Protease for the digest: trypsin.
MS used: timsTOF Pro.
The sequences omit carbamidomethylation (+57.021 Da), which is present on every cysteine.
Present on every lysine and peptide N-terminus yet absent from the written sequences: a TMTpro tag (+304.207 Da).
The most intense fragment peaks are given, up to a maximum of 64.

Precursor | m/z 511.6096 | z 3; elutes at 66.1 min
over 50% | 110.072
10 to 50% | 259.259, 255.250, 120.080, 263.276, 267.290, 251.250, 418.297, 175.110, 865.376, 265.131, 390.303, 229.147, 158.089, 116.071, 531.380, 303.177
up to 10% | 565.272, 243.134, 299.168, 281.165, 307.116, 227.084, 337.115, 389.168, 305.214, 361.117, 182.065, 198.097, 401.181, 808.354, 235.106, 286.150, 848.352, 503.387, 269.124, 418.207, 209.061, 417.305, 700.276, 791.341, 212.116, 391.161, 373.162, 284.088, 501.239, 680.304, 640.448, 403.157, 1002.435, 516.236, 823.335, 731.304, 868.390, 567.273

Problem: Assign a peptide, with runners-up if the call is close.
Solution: IIHGQDFDQR
Conf.: very high, 99%
Could also be: none in contention

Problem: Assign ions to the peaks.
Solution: 303.18 y2 | 418.21 y3 | 565.27 y4 | 680.30 y5 | 808.35 y6 | 865.38 y7 | 1002.44 y8 | 418.30 b1 | 531.38 b2 | 286.15 y2-NH3 | 401.18 y3-NH3 | 848.35 y7-NH3 | 390.30 a1 | 503.39 a2 | 640.45 a3 | 391.16 internal QDF | 110.07 imm H | 120.08 imm F | 305.21 intact tag

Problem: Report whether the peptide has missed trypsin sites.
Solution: No, none.

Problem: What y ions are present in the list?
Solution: y2, y3, y4, y5, y6, y7 and y8.